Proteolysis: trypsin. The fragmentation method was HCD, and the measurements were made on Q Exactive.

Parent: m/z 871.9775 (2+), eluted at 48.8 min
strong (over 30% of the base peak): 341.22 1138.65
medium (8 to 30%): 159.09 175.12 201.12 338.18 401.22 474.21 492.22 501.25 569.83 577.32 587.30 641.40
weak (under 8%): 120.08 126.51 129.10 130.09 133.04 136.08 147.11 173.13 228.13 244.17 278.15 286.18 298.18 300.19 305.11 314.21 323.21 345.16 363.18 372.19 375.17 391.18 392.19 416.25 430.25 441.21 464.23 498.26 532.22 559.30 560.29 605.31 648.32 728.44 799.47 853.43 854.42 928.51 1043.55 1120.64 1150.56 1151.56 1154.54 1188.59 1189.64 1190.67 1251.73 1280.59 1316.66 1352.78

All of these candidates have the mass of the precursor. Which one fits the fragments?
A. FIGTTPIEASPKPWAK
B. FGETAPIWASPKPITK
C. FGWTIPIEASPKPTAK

Best fit: C
Number of matched b and y ions: 1 for A, 1 for B and 13 for C.

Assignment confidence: confident
Annotation: 147.11 is y1+, 416.25 is y4+, 641.40 is y6+, 728.44 is y7+, 799.47 is y8+, 928.51 is y9+, 1138.65 is y11+, 569.83 is y11++, 1251.73 is y12+, 1352.78 is y13+, 391.18 is b3+, 492.22 is b4+, 605.31 is b5+, 129.10 is y1-H2O+, 130.09 is y1-NH3+, 201.12 is y2-NH3+, 1120.64 is y11-H2O+, 474.21 is b4-H2O+, 587.30 is b5-H2O+, 363.18 is a3+, 464.23 is a4+, 577.32 is a5+, 323.21 is internal PKP, 345.16 is internal GWT, 401.22 is internal WTI, 498.26 is internal PIEAS, 120.08 is immonium F, 159.09 is immonium W